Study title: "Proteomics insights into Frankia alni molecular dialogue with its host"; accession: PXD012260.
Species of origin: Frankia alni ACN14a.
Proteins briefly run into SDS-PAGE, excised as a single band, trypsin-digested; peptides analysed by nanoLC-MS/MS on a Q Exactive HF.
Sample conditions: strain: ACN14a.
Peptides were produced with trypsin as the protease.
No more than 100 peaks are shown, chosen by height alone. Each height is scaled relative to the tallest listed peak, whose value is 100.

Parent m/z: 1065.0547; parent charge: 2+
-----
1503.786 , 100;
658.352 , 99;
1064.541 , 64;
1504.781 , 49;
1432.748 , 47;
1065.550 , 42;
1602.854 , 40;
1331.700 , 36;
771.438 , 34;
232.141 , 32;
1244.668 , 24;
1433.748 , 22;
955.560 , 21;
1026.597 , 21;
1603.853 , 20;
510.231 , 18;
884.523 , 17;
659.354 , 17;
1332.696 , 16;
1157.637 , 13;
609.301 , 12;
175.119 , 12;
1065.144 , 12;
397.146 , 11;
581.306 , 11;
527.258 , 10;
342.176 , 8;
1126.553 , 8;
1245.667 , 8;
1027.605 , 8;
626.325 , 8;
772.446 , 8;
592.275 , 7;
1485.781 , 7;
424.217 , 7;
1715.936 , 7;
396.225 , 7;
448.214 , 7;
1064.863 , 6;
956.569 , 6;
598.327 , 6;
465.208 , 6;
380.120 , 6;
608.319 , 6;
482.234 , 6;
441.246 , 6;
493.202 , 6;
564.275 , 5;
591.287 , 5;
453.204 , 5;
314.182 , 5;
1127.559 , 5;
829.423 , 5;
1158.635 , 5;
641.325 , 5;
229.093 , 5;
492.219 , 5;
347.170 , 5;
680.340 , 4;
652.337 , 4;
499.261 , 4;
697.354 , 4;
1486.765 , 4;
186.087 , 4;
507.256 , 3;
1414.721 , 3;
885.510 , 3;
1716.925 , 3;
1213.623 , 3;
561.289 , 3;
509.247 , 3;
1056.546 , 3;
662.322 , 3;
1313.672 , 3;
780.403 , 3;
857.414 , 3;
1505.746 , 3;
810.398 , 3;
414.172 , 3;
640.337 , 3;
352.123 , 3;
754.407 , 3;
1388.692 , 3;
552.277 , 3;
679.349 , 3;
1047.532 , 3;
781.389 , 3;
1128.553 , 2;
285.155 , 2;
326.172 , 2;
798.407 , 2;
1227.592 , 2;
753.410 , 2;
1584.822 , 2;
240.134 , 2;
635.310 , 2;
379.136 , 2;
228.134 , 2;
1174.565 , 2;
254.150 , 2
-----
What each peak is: y1 = 175.119; y2 = 232.141; y3 = 347.170; y4 = 448.214; y6 = 658.352; y7 = 771.438; y8 = 884.523; y9 = 955.560; y10 = 1026.597; y11 = 1157.637; y12 = 1244.668; y13 = 1331.700; y14 = 1432.748; y15 = 1503.786; y16 = 1602.854; y17 = 1715.936; b2 = 186.087; b5 = 414.172; b6 = 527.258; b7 = 626.325; b9 = 798.407; b13 = 1174.565; y6-H2O = 640.337; y6-NH3 = 641.325; y7-NH3 = 754.407; y15-H2O = 1485.781; y15-NH3 = 1486.765; b5-NH3 = 397.146; b6-H2O = 509.247; b6-NH3 = 510.231; b7-H2O = 608.319; b7-NH3 = 609.301; b8-H2O = 679.349; b8-NH3 = 680.340; b9-H2O = 780.403; b9-NH3 = 781.389; b14-H2O = 1227.592; a6 = 499.261; a7 = 598.327; parent-NH3++ = 1056.546; NL internal = 228.134; GGN internal = 229.093; GNL internal = 285.155; GGNL internal = 342.176; y6 isotope = 659.354; y7 isotope = 772.446; y9 isotope = 956.569; y10 isotope = 1027.605; y11 isotope = 1158.635; y12 isotope = 1245.667; y13 isotope = 1332.696; y14 isotope = 1433.748; y15 isotope = 1504.781; y16 isotope = 1603.853; y17 isotope = 1716.925
Top hit: GQGGNLVATSSMAALLPLTDGR (99%)
Modifications: none | Chemical formula: C89H153N27O31S | Theoretical neutral mass: 2128.0947 Da | Bonds covered: 17 of 21 | Taxon: Frankia alni | Order not fixed by the main ion series: G1-Q2, G3-N5, P17-L18